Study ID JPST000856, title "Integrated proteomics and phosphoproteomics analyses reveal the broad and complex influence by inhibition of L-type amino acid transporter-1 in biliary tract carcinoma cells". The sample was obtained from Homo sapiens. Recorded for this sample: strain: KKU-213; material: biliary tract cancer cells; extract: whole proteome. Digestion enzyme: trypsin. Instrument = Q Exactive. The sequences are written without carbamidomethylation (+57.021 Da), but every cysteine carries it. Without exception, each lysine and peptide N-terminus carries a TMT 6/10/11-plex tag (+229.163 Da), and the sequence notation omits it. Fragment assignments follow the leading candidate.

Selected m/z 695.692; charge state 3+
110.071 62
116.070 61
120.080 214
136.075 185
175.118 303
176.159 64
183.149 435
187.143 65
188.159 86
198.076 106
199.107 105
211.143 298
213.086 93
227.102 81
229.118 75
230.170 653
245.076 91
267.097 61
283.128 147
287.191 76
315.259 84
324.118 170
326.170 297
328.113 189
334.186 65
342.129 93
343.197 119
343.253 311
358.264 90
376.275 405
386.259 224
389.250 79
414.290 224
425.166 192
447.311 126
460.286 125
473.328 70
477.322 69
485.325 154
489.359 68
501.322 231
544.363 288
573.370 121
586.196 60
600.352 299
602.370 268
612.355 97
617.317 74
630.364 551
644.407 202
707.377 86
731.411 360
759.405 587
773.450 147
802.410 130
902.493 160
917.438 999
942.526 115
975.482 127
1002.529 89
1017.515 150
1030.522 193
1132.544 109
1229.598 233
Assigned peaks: 175.118 y1, 389.250 y3, 460.286 y4, 573.370 y5, 287.191 y5^2+, 644.407 y6, 773.450 y7, 902.493 y8, 1017.515 y9, 1132.544 y10, 1229.598 y11, 343.253 b1, 414.290 b2, 501.322 b3, 630.364 b4, 759.405 b5, 612.355 b4-18, 315.259 a1, 473.328 a3, 602.370 a4, 731.411 a5, 328.113 int PDD, 425.166 int PPDD, 586.196 int PDDEE, 230.170 cleaved tag
Proposed sequence: LASEEPPDDEEALATIR
Posterior probability: 0.99
Matched intensity: 46%
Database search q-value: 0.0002
Protein: Ataxin-10 (ATXN10, Q9UBB4)
Protein positions: 289-305
Protein's organism: Homo sapiens
Measured neutral mass: 2084.054 Da